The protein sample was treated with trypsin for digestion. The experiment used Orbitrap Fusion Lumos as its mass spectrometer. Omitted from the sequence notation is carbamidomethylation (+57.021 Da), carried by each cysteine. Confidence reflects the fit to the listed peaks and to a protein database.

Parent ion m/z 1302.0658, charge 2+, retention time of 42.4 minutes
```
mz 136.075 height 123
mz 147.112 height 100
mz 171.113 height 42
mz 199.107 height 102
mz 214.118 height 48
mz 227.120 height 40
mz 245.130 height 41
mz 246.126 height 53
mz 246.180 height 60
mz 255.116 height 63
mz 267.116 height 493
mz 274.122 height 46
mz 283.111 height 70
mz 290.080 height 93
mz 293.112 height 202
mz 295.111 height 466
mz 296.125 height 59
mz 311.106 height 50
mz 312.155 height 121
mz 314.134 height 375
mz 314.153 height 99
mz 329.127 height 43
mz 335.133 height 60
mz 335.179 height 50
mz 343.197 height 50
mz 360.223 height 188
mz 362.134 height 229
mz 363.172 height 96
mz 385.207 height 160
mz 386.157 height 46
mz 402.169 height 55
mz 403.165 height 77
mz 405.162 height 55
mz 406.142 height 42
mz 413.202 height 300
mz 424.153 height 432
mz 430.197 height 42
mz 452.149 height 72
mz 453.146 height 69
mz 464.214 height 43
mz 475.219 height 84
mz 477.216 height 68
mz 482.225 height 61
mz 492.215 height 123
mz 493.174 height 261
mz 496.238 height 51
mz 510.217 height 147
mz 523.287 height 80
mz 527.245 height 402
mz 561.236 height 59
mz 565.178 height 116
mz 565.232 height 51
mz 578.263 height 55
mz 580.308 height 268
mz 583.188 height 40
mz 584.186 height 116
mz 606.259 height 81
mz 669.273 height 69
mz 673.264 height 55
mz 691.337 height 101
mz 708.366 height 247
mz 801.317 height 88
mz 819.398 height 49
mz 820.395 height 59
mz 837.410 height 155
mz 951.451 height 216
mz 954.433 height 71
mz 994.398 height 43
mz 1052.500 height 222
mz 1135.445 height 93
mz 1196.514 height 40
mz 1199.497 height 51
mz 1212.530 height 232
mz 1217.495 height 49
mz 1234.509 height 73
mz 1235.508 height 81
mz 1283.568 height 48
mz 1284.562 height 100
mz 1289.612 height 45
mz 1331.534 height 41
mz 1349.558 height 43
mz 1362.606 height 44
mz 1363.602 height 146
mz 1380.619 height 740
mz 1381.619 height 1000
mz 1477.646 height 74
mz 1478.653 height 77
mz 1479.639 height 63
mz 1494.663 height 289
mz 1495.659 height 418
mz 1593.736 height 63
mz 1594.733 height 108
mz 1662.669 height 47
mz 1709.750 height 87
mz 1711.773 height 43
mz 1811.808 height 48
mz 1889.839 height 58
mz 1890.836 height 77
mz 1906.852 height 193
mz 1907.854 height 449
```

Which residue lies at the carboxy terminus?
The residue is lysine (K).

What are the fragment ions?
147.112 is y1, 246.180 is y2, 360.223 is y3, 523.287 is y4, 580.308 is y5, 708.366 is y6, 837.410 is y7, 951.451 is y8, 1052.500 is y9, 1212.530 is y10, 1283.568 is y11, 1380.619 is y12, 1494.663 is y13, 1593.736 is y14, 1906.852 is y17, 295.111 is b2, 424.153 is b3, 584.186 is b4, 343.197 is y3-NH3, 691.337 is y6-NH3, 819.398 is y7-H2O, 1362.606 is y12-H2O, 1363.602 is y12-NH3, 1477.646 is y13-NH3, 1889.839 is y17-NH3, 406.142 is b3-H2O, 267.116 is a2, 171.113 is int PT-CO, 199.107 is int PT, 214.118 is int VN, 246.126 is int CL-CO, 274.122 is int CL, 290.080 is int EC, 293.112 is int YE, 296.125 is int PTD-H2O, 314.134 is int PTD, 329.127 is int PAC, 335.133 is int GYN, 403.165 is int ECL, 413.202 is int PTDV, 453.146 is int YEC, 527.245 is int PTDVN, 673.264 is int PACTNE, 136.075 is imm(Y), 1381.619 is y12 iso1, 1478.653 is y13-NH3 iso1, 1495.659 is y13 iso1, 1594.733 is y14 iso1, 1890.836 is y17-NH3 iso1

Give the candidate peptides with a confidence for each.
MYECLPTDVNPACTNEQGYNVK
How sure: confident, 99%
Not ruled out: none in contention

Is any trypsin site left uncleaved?
Count: 0.

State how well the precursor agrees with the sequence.
Taking 1302.0642 as the calculated m/z, the error equals +1.2 ppm.